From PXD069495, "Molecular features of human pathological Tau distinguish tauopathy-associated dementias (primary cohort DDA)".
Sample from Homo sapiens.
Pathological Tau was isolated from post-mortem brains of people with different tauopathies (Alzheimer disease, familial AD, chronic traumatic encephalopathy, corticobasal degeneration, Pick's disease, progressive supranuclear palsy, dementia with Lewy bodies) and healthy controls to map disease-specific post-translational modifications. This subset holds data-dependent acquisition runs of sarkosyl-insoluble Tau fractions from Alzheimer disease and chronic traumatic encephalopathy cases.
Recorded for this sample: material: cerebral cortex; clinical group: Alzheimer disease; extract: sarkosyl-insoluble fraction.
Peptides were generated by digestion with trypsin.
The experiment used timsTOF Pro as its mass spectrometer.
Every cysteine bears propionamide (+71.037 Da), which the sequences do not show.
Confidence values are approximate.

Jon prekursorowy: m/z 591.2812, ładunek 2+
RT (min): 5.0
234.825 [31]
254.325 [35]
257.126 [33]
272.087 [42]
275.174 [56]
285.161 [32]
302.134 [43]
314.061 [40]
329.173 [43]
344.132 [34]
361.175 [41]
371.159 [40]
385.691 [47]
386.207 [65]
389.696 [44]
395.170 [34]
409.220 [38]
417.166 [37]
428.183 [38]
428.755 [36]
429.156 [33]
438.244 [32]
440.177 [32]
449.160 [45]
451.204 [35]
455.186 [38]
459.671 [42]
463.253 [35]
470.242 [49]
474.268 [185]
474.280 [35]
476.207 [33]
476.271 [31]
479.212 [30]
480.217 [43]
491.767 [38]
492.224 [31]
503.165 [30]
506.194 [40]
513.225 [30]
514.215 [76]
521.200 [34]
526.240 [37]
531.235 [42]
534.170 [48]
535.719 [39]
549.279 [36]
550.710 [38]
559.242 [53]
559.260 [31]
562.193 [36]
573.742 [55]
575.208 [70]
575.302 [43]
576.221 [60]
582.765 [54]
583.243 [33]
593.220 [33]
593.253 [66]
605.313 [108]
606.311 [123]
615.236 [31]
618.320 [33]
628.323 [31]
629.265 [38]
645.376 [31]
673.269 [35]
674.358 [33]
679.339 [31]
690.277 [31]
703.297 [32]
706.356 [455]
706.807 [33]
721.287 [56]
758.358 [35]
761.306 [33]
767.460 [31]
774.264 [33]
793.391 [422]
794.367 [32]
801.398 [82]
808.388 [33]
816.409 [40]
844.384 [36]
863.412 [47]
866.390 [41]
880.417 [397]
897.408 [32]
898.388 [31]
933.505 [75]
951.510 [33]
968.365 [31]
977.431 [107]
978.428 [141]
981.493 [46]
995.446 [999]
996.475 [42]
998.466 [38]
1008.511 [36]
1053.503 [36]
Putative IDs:
* SVN[Deamidated]SSTMAQQK (99%)
Mods: deamidation on N3; Molecular formula: C46H80N14O20S; Precursor error: +7.1 ppm; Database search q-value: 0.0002; Source protein: Isoform 2 of Septin-7 (SEPTIN7, Q16181-2); Protein's organism: Homo sapiens; Neutral mass: 1180.548 Da; Order not shown by the fragments: S1-V2, A8-Q9, Q10-K11
Peaks accounted for:
internal-QQ	257.126
y2	275.174
b3	302.134
b4-H2O	371.159
y3-NH3	386.207
y4	474.268
b5	476.207
b6-H2O	559.242
prec-NH3^2	582.765
y5	605.313
b7-H2O	690.277
y6	706.356
b8-H2O	761.306
y7	793.391
y8	880.417
y9-H2O	977.431
y9-NH3	978.428
y9	995.446